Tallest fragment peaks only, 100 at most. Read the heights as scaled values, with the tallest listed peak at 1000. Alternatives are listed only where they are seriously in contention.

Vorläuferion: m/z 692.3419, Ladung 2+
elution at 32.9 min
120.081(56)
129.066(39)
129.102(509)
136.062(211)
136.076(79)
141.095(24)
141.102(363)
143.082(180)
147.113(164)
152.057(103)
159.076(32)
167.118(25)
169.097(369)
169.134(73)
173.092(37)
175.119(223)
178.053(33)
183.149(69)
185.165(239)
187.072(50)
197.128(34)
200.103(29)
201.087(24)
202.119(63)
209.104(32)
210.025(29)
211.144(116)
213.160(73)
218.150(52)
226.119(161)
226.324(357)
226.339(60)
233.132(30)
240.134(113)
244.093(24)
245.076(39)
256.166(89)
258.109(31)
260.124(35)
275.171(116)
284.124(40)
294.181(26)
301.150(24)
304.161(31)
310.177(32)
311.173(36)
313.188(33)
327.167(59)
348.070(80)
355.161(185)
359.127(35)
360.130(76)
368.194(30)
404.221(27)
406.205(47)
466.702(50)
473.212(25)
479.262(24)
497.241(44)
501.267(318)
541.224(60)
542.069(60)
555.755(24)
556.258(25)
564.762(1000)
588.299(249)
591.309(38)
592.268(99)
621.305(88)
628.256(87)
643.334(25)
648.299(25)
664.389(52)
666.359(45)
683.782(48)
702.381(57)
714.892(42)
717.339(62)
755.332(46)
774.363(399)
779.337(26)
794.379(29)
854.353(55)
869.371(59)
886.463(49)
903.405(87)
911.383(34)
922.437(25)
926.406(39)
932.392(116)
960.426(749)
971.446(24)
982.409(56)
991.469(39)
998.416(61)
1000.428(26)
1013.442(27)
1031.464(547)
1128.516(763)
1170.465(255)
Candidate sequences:
1) AALPAGEGESPEGAK, confident
Modified residues: none | Formula: C58H94N16O23 | Precursor mass error: +1.1 ppm | Explained intensity: 62% | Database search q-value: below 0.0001 | Precursor neutral mass: 1382.669 Da | Order not fixed by the main ion series: P11-E12
Matched peaks: 129.07 -> internal AG, 129.10 -> y1-18, 141.10 -> internal PA-28, 143.08 -> b2, 147.11 -> y1, 159.08 -> internal GE-28, 169.10 -> internal PA, 183.15 -> internal LP-28, 187.07 -> internal GE, 211.14 -> internal LP, 218.15 -> y2, 226.12 -> internal PAG, 244.09 -> internal GEG, 256.17 -> b3, 258.11 -> internal AGE, 275.17 -> y3, 284.12 -> internal PEG, 355.16 -> internal PAGE, 501.27 -> y5, 541.22 -> internal PAGEGE, 555.76 -> y12-18^2+, 556.26 -> y12-18^2+ iso1, 564.76 -> y12^2+, 588.30 -> y6, 621.31 -> y13^2+, 717.34 -> y7, 774.36 -> y8, 903.41 -> y9, 960.43 -> y10, 1031.46 -> y11, 1128.52 -> y12
Likely co-fragmented peptide: RGPGEPAEQSHFMEDGTAR (3+, m/z 691.31): 175.12 -> y1, 648.30 -> y6, 779.34 -> y7, 794.38 -> b8, 922.44 -> b9, 926.41 -> y8

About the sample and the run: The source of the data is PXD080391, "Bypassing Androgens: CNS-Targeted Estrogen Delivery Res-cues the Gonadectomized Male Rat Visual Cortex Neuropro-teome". The sample derives from Rattus norvegicus. Sample details: strain: Brown Norway; material: visual cortex; treatment: orchiectomy. Enzymatic digestion was performed using trypsin. Measured on Orbitrap Exploris 480.